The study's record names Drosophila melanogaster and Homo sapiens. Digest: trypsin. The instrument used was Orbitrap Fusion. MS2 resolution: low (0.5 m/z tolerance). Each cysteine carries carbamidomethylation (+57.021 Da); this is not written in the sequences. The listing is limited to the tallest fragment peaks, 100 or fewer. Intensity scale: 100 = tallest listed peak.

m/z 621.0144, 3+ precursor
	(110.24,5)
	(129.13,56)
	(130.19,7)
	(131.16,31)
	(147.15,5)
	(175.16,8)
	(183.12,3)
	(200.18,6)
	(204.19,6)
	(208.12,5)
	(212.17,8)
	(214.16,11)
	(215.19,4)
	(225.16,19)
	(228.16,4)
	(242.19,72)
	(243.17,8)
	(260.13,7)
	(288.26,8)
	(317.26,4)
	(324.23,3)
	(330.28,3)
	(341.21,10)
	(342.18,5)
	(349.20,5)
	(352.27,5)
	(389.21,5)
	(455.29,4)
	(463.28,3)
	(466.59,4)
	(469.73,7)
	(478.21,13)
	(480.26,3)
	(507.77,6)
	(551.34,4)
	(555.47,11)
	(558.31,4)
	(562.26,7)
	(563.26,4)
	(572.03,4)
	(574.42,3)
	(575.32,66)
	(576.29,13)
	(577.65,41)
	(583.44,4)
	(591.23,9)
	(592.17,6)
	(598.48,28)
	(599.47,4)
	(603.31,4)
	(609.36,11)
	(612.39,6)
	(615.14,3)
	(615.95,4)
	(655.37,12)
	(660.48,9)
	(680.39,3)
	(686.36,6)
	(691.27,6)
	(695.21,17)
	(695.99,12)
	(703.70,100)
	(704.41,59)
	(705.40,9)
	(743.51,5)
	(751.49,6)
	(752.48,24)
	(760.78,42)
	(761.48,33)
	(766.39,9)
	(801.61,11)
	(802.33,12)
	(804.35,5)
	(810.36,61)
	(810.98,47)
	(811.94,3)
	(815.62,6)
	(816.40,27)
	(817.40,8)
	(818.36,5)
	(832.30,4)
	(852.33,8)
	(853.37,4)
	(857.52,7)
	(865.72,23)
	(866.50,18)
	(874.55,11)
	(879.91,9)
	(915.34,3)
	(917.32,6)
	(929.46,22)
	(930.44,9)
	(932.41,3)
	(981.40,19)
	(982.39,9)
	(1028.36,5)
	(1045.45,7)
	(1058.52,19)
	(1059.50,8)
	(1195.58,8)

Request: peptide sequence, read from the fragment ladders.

With m/z 621.0144 and charge 3+, the precursor has a neutral mass of 1860.021 Da.

Take water plus a proton (19.018) as the start and read the y series from the C-terminus:
y1 175.16: +156.14 = R
y(n) 478.21: +303.05 = possibly F + R, or M(+15.99) + R
y(n) 575.32: +97.11 = P
y(n) 816.40: +241.08 = possibly K/Q + L/I
y(n) 929.46: +113.06 = L/I
y(n) 1058.52: +129.06 = E
y(n) 1195.58: +137.06 = H
Difference between MH+ and the last y ion: 665.45 = an unresolved gap

From the N-terminus, the b series, with one proton (1.007) as its origin:
b2 242.19: +241.18 = possibly K/Q + L/I
b3 341.21: +99.02 = V
b4 455.29: +114.08 = N
b(n) 932.41: +477.12 = an unresolved gap
b(n) 1045.45: +113.04 = L/I

b 455.29 plus y 1195.58 differs from the neutral mass plus two protons by 211.17 = possibly N + P

What the steps support is <gap 241.18>VN<gap 211.17>HEL<gap 241.08>P<gap 303.05>R; they leave the rest open. L = Leu or Ile.

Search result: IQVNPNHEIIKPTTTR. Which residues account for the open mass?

241.18 = IQ (calculated 241.143)
211.17 = PN (calculated 211.096)
241.08 = IK (calculated 241.179)
303.05 = TTT (calculated 303.143)
Peptide mass: 1860.022 Da (calculated).

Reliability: 99%
Assignments: 175.16 is y1; 478.21 is y4; 575.32 is y5; 816.40 is y7; 929.46 is y8; 1058.52 is y9; 1195.58 is y10; 598.48 is y10++; 655.37 is y11++; 760.78 is y13++; 810.36 is y14++; 874.55 is y15++; 242.19 is b2; 341.21 is b3; 455.29 is b4; 932.41 is b8; 1045.45 is b9; 686.36 is y6-NH3; 801.61 is y14-H2O++; 225.16 is b2-NH3; 214.16 is a2; 703.70 is y12++ or y6; 576.29 is y5 13C; 817.40 is y7 13C; 930.44 is y8 13C; 1059.50 is y9 13C